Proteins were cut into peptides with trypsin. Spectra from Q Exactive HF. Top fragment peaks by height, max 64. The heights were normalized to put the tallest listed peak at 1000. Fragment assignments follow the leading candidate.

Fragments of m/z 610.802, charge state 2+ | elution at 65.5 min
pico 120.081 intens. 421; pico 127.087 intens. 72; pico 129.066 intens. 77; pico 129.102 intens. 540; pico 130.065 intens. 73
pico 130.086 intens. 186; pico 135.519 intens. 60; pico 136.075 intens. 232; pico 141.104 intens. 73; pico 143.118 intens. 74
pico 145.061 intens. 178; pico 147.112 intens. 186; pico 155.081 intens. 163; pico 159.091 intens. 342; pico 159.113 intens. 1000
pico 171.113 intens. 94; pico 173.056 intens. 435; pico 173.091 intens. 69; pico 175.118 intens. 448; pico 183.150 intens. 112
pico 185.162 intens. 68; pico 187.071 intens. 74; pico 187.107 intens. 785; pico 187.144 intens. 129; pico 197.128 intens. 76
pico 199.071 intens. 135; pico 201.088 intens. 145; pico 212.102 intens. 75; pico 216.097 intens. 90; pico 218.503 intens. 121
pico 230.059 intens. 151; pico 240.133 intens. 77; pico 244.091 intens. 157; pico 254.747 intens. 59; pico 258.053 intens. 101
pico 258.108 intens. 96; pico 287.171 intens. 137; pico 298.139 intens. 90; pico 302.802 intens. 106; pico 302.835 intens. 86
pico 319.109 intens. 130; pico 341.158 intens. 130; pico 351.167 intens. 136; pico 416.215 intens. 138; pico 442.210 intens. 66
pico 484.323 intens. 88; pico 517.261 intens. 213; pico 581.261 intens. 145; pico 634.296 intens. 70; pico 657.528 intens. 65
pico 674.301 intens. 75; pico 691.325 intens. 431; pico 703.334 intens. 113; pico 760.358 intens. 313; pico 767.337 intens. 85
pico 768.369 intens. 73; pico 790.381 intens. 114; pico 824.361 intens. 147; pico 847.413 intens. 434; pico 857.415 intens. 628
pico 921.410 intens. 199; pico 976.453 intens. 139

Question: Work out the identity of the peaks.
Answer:
147.112 → y(1)
351.167 → y(3)
581.261 → y(5)
767.337 → y(6)
824.361 → y(7)
921.410 → y(8)
187.107 → b(2)
129.102 → y(1)-H2O
130.086 → y(1)-NH3
287.171 → y(3)-CH4SO
416.215 → y(4)-CH4SO
517.261 → y(5)-CH4SO
760.358 → y(7)-CH4SO
857.415 → y(8)-CH4SO
159.113 → a(2)
341.158 → internal PGW
442.210 → internal PGWT
159.091 → imm. W

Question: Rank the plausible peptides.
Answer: SVIPGWTEGM[Oxidation]K, 99%

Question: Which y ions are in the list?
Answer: y1, y3, y5, y6, y7 and y8.